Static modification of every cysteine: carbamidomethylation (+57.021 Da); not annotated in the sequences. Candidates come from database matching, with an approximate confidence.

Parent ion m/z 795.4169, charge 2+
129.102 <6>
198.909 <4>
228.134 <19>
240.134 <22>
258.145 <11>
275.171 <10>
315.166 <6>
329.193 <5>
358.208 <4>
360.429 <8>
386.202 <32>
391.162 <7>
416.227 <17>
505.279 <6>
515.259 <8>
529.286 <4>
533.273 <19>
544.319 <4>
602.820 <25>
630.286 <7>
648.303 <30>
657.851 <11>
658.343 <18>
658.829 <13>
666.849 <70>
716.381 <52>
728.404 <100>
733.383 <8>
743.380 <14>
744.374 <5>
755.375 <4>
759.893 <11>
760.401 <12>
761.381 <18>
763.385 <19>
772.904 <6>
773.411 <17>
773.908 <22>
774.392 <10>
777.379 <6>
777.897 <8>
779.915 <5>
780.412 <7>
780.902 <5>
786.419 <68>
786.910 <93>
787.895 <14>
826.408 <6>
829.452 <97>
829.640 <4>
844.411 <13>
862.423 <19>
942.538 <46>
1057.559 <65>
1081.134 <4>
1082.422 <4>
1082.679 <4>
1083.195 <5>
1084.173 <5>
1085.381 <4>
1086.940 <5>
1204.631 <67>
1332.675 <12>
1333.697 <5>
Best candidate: ASVQFDITPSKSGPR, probability 99%
Molecular formula: C69H112N20O23; Stretches of unproven order: P9-S10, G13-R15
Peak identities: 329.19 y3 | 416.23 y4 | 544.32 y5 | 728.40 y7 | 829.45 y8 | 942.54 y9 | 1057.56 y10 | 529.29 y10++ | 1204.63 y11 | 602.82 y11++ | 1332.68 y12 | 666.85 y12++ | 716.38 y13++ | 759.89 y14++ | 258.15 b3 | 386.20 b4 | 533.27 b5 | 648.30 b6 | 761.38 b7 | 862.42 b8 | 657.85 y12-H2O++ | 658.34 y12-NH3++ | 240.13 b3-H2O | 515.26 b5-H2O | 630.29 b6-H2O | 743.38 b7-H2O | 844.41 b8-H2O | 358.21 a4 | 505.28 a5 | 733.38 a7 | 786.42 precursor-H2O++ | 786.91 precursor-NH3++ | 228.13 int VQ | 315.17 int SVQ | 391.16 int QFD | 760.40 y14++ isotope

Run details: Experimental condition: run type: standard. Note that fragmentation was by HCD. Sample: chemically synthesised peptides.